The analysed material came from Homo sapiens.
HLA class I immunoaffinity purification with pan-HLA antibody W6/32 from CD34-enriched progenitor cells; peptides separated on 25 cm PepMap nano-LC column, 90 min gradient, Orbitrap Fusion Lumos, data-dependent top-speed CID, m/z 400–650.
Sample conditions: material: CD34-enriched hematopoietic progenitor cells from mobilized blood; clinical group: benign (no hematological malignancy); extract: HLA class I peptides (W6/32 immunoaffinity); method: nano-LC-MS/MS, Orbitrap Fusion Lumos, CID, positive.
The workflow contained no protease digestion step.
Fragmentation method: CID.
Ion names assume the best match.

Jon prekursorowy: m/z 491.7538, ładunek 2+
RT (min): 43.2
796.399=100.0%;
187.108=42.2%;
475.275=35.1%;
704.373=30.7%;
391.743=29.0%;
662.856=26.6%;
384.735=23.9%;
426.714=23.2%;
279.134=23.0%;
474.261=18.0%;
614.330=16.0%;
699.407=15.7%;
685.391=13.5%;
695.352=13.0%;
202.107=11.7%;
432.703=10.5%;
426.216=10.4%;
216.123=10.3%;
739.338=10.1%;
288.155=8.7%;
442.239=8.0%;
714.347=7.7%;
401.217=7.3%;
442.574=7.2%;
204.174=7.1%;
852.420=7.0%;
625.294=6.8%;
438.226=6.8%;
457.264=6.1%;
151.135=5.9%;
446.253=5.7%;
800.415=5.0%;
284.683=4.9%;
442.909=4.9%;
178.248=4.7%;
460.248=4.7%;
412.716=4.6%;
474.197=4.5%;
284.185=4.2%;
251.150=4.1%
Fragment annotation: 187.108 -> y2 +PA; 288.155 -> y3 +T; 251.150 -> b2 +HL; 695.352 -> b6; 796.399 -> b7 +T; 714.347 -> y7-18; 438.226 -> b8-18^2+
Best candidate: HLPAEFTPA, 0.90
Mods: none; Calculated mass: 981.4920 Da; Error: +1.1 ppm; Share of listed intensity explained: 31%; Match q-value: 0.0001; From protein: Hemoglobin subunit alpha (HBA1, P69905); Organism: Homo sapiens